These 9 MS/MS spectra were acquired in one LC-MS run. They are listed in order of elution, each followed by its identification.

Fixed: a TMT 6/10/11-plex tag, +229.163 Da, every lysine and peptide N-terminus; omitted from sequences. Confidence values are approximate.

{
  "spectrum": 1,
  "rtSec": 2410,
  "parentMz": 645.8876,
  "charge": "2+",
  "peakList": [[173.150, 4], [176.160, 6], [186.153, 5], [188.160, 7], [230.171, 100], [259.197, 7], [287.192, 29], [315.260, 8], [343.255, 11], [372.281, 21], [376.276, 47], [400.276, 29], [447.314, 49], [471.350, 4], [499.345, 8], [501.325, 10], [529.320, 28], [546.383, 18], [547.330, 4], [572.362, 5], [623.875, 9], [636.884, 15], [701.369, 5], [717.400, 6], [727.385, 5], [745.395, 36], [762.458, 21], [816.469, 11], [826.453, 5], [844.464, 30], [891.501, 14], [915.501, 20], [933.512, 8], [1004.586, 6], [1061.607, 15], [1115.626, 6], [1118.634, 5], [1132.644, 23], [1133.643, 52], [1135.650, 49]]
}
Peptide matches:
* GLEDTVAK (0.99)
Mass error: +0.8 ppm | Explained intensity: 68% | Backbone bonds with an ion: 6 of 7
Identified fragments:
ion	m/z
whole tag	230.171
a1	259.197
b1	287.192
a2	372.281
y1	376.276
b2	400.276
y2	447.314
a3	501.325
b3	529.320
y3	546.383
p-H2O^2+	636.884
a5	717.400
b5-H2O	727.385
b5	745.395
y5	762.458
a6	816.469
b6-H2O	826.453
b6	844.464
y6	891.501
b7	915.501
y7	1004.586

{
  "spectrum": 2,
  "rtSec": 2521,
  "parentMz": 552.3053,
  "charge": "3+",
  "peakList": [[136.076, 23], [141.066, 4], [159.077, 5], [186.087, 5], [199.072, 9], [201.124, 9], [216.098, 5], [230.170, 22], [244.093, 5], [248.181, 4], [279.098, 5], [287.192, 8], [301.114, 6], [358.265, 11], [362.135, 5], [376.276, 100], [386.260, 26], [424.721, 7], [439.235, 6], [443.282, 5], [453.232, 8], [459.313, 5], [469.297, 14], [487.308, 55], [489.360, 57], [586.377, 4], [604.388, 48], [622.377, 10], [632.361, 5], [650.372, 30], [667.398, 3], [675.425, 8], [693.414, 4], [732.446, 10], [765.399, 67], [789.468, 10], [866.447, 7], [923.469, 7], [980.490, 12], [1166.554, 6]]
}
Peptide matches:
* GVTYDTGGADIK (0.99)
Mass error: -2.3 ppm | Explained intensity: 92% | Backbone bonds with an ion: 11 of 11
Identified fragments:
ion	m/z
imm Y	136.076
int(TG-H2O)	141.066
int(TG)	159.077
int(GGA)	186.087
int(VT)	201.124
int(TGG)	216.098
whole tag	230.170
int(GAD)	244.093
int(YD)	279.098
b1	287.192
int(GGAD)	301.114
a2	358.265
y1	376.276
b2	386.260
a3	459.313
b3-H2O	469.297
b3	487.308
y2	489.360
y3-H2O	586.377
y3	604.388
a4	622.377
b4-H2O	632.361
b4	650.372
y4	675.425
y5	732.446
b5	765.399
y6	789.468
b6	866.447
b7	923.469
b8	980.490
b10	1166.554

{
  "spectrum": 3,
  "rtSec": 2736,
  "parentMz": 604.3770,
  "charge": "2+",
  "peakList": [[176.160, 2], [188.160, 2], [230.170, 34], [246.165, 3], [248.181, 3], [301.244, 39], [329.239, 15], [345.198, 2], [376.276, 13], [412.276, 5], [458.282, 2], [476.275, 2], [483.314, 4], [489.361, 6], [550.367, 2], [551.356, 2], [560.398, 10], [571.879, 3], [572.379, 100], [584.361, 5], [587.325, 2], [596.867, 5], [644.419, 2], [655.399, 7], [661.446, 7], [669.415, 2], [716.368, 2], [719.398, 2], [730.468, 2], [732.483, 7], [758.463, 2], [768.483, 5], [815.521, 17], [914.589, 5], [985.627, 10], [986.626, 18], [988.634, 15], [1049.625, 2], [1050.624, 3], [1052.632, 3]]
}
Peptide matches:
* VM(+15.99)ATALK (0.99)
Mass error: -1.4 ppm | Explained intensity: 75% | Backbone bonds with an ion: 6 of 6
Identified fragments:
ion	m/z
whole tag	230.170
a1	301.244
b1	329.239
y1	376.276
b2-CH4SO	412.276
b2	476.275
b3-CH4SO	483.314
y2	489.361
y3	560.398
p-CH4SO^2+	572.379
b4-CH4SO	584.361
y4-NH3	644.419
b5-CH4SO	655.399
y4	661.446
b5	719.398
y5	732.483
b6-CH4SO	768.483
y6-CH4SO	815.521

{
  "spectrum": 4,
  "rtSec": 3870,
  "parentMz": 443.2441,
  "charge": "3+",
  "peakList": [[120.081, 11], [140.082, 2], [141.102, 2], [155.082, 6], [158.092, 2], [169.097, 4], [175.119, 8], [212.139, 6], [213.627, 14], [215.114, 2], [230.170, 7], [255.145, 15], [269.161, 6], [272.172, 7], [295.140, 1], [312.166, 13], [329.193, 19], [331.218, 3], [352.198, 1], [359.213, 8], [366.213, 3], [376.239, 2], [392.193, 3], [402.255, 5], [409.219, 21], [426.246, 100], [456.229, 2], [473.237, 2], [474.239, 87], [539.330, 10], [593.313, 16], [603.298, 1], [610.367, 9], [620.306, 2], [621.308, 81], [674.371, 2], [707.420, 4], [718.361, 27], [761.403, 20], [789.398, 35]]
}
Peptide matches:
* EDFPALPGPR (0.99)
Mass error: -2.3 ppm | Explained intensity: 94% | Backbone bonds with an ion: 9 of 9
Identified fragments:
ion	m/z
imm F	120.081
int(PA-CO)	141.102
int(PG)	155.082
y1-NH3	158.092
int(PA)	169.097
y1	175.119
y4^2+	213.627
whole tag	230.170
y2-NH3	255.145
y2	272.172
y3-NH3	312.166
y3	329.193
a1	331.218
b1	359.213
y4-NH3	409.219
y4	426.246
b2-H2O	456.229
b2	474.239
y5	539.330
a3	593.313
b3-H2O	603.298
y6	610.367
b3	621.308
y7	707.420
b4	718.361
a5	761.403
b5	789.398

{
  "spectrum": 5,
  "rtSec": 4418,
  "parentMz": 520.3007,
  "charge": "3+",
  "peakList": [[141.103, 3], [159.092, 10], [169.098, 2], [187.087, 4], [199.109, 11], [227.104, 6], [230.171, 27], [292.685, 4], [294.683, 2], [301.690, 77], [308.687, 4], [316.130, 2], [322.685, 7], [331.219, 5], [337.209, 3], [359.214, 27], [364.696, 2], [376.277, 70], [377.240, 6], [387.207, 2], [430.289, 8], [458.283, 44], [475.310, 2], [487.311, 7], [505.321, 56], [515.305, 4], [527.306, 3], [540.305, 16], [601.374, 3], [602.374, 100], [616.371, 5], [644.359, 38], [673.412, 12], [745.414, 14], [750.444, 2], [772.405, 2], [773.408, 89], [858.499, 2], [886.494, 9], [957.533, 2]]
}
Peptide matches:
* EVWEIAPEK (0.99)
Mass error: -0.4 ppm | Explained intensity: 92% | Backbone bonds with an ion: 8 of 8
Identified fragments:
ion	m/z
int(AP-CO)	141.103
imm W	159.092
int(AP)	169.098
int(PE-CO)	199.109
int(PE)	227.104
whole tag	230.171
y3-H2O^2+	292.685
y3^2+	301.690
int(WE)	316.130
a1	331.219
y4^2+	337.209
b1	359.214
y1	376.277
a2	430.289
b2	458.283
y2-H2O	487.311
y2	505.321
y3	602.374
a3	616.371
b3	644.359
y4	673.412
a4	745.414
b4	773.408
a5	858.499
b5	886.494
b6	957.533

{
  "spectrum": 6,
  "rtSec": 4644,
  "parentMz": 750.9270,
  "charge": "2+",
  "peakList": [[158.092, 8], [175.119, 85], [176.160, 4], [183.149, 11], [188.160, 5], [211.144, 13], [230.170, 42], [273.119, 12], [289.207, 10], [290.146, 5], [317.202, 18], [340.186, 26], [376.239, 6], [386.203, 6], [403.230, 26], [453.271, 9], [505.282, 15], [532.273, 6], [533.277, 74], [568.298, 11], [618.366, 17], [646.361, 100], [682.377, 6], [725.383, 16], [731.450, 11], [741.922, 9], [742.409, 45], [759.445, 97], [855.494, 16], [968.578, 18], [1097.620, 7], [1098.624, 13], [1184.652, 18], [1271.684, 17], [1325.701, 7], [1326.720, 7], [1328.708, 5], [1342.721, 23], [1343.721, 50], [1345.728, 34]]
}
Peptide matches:
* SSEIIPLELDR (0.99)
Mass error: -0.2 ppm | Explained intensity: 83% | Backbone bonds with an ion: 9 of 10
Identified fragments:
ion	m/z
y1-NH3	158.092
y1	175.119
int(IP-CO)	183.149
int(IP)	211.144
whole tag	230.170
y2-NH3	273.119
a1	289.207
y2	290.146
b1	317.202
int(PLE)	340.186
a2	376.239
y3-NH3	386.203
y3	403.230
int(EIIP)	453.271
a3	505.282
y4	532.273
b3	533.277
int(PLELD)	568.298
a4	618.366
b4	646.361
y6-NH3	725.383
a5	731.450
p-H2O^2+	741.922
y6	742.409
b5	759.445
y7	855.494
y8	968.578
y9	1097.620
b8	1098.624
y10	1184.652

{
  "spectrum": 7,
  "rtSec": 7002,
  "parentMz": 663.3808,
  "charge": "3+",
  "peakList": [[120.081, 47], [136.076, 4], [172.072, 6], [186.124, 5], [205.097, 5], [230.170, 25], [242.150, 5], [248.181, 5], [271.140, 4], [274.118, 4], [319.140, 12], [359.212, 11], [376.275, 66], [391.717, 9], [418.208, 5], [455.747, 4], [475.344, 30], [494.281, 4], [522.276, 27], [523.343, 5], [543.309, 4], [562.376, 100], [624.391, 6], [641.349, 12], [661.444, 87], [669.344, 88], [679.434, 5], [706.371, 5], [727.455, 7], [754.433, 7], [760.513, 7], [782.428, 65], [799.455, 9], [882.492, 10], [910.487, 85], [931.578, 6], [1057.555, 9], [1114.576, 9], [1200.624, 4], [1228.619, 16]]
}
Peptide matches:
* EYFLQFGNVVSVK (0.99)
Mass error: +1.1 ppm | Explained intensity: 92% | Backbone bonds with an ion: 12 of 12
Identified fragments:
ion	m/z
imm F	120.081
imm Y	136.076
int(GN)	172.072
int(FG)	205.097
whole tag	230.170
int(LQ)	242.150
int(GNV)	271.140
int(FGN)	319.140
b1	359.212
y1	376.275
int(FGNV)	418.208
y2	475.344
a2	494.281
b2	522.276
y3	562.376
a3	641.349
y4	661.444
b3	669.344
a4	754.433
y5	760.513
b4	782.428
a5	882.492
b5	910.487
y7	931.578
b6	1057.555
b7	1114.576
a8	1200.624
b8	1228.619

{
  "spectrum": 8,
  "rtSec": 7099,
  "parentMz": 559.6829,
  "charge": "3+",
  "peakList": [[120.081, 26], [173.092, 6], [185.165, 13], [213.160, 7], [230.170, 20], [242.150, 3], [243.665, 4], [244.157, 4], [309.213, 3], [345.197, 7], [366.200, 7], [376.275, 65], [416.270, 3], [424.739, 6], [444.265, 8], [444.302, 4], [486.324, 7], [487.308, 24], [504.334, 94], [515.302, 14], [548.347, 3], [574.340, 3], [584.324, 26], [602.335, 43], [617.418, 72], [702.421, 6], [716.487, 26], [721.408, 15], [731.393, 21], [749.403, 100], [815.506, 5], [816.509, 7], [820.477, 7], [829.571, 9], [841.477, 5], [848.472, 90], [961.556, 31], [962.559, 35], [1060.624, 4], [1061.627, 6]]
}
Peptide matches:
* DVASFVLVIQK (0.99)
Mass error: -0.6 ppm | Explained intensity: 93% | Backbone bonds with an ion: 10 of 10
Identified fragments:
ion	m/z
imm F	120.081
int(VL-CO)	185.165
int(VL)	213.160
whole tag	230.170
int(IQ)	242.150
y2-NH3^2+	244.157
y3^2+	309.213
b1	345.197
y1	376.275
a2	416.270
b2	444.265
y2-H2O	486.324
a3	487.308
y2	504.334
b3	515.302
a4	574.340
b4-H2O	584.324
b4	602.335
y3	617.418
y4	716.487
a5	721.408
b5-H2O	731.393
b5	749.403
a6	820.477
y5	829.571
b6	848.472
b7	961.556
b7 isotope	962.559
b8	1060.624

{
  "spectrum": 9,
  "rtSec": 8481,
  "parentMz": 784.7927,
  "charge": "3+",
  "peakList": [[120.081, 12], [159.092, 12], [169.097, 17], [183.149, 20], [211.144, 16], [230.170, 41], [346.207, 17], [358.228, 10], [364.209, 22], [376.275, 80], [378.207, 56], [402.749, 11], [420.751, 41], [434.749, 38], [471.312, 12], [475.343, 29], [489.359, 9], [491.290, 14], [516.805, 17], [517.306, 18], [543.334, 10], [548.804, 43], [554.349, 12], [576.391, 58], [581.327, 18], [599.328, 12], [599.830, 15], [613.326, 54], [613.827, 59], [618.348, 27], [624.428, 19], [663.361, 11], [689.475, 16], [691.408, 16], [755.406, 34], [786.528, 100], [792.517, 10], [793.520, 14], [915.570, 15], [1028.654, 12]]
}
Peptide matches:
* QIM(+15.99)HIIDEVLEPLTVK (0.99)
Mass error: +1.0 ppm | Explained intensity: 73% | Backbone bonds with an ion: 15 of 15
Identified fragments:
ion	m/z
int(PL-CO)	183.149
int(PL)	211.144
whole tag	230.170
b1	358.228
y1	376.275
b4^2+	378.207
b5^2+	434.749
b2	471.312
y2	475.343
b6^2+	491.290
b7^2+	548.804
b3-CH4SO	554.349
y3	576.391
b8^2+	613.326
b8^2+ isotope	613.827
b3	618.348
y4	689.475
b4-CH4SO	691.408
b4	755.406
y5	786.528
y6	915.570
y7	1028.654

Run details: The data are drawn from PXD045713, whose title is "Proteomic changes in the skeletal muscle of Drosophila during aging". Derived from Drosophila melanogaster. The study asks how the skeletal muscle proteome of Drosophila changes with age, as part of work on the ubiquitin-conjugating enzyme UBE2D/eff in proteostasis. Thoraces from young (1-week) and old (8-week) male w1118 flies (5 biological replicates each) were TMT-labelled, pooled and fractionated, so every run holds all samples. Sample details: run type: fraction series; strain: w1118; material: thorax (skeletal muscle), male; mixed conditions: age 1 week and 8 weeks; fraction: 11. The sample was digested using trypsin. Run on Orbitrap Fusion, fragmented with HCD.